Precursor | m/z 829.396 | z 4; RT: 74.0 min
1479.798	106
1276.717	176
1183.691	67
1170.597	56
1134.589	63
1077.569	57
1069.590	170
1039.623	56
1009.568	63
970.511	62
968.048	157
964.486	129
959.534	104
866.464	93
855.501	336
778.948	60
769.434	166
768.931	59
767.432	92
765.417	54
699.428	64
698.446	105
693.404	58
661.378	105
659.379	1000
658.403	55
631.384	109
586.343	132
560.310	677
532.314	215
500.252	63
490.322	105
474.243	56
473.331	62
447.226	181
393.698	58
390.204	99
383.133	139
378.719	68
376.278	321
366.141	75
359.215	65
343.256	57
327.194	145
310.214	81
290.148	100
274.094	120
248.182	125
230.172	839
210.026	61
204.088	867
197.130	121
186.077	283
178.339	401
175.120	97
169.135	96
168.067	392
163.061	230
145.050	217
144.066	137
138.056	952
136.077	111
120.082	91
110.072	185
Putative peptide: [+229.1629]-C[+57.0215]GLVPVLAENYN[+1378.4757]K[+229.1629] selected as M+1, fairly confident, 90%
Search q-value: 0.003
Protein match: Serotransferrin (TF, P02787)
Residues: 421-433
Neutral mass: 3313.555 Da (M+1 peak)
Peak identities:
y1 +K[+229.1629]	376.278
y2 +N	490.322
y3++ +Y	327.194
y4 +N	767.432
y9	1276.717
b1 +[+229.1629]-C[+57.0215]	390.204
b2 +G	447.226
b3 +L	560.310
b4 +V	659.379
b6 +PV	855.501
b8 +LA	1039.623
a3	532.314
a4	631.384
ox HexNAc fragment	138.056
ox HexNAc fragment	144.066
ox HexNAc-2H2O	168.067
ox HexNAc-H2O	186.077
ox HexNAc	204.088
ox HexHexNAc	366.141
Y0++	968.048
Y1++	1069.590
int VP-CO	169.135
int VP	197.130
int LVP	310.214
Y immonium	136.077
tag ion	230.172

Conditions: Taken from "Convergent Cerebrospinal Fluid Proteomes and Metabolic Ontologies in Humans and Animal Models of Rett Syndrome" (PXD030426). Organisms in this study: Homo sapiens and Rattus norvegicus. enzyme=trypsin. Tandem mass spectra were obtained on Orbitrap Fusion Lumos by means of HCD fragmentation.